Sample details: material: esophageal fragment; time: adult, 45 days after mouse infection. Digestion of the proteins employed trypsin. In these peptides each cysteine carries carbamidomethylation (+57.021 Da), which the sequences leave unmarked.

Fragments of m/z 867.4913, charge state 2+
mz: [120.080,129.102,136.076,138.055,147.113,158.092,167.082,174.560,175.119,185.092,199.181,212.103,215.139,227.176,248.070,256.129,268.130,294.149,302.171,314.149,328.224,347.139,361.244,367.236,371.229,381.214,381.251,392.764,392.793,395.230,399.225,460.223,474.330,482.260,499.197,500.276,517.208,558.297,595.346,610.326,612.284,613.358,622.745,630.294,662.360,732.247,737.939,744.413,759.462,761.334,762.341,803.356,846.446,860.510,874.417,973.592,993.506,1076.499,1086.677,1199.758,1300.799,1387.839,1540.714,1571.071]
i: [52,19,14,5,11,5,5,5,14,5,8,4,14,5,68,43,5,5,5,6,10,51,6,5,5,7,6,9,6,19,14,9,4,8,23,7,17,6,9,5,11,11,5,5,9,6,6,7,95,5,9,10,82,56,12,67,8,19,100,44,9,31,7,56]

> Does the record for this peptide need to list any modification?
Nope.

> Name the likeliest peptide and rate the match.
SCVSTIIITPSTILTK (confidence 99%)

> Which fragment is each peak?
| m/z | ion |
|---|---|
| 147.11 | y1 |
| 361.24 | y3 |
| 474.33 | y4 |
| 759.46 | y7 |
| 860.51 | y8 |
| 973.59 | y9 |
| 1086.68 | y10 |
| 1199.76 | y11 |
| 1300.80 | y12 |
| 1387.84 | y13 |
| 248.07 | b2 |
| 347.14 | b3 |
| 129.10 | y1-H2O |
| 517.21 | b5-H2O |
| 630.29 | b6-H2O |
| 167.08 | internal PS-H2O |
| 185.09 | internal PS |
| 199.18 | internal II-CO |
| 215.14 | internal TI |
| 227.18 | internal II |
| 302.17 | internal STI |
| 328.22 | internal TII |
| 399.23 | internal ITPS |
| 613.36 | internal PSTILT |

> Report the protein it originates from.
Basement membrane-specific heparan sulfate proteoglycan core protein (A0A5K4FGK9), residues 1910 to 1925; the same sequence is also encoded elsewhere (other genes: 3).

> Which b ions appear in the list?
b2 and b3.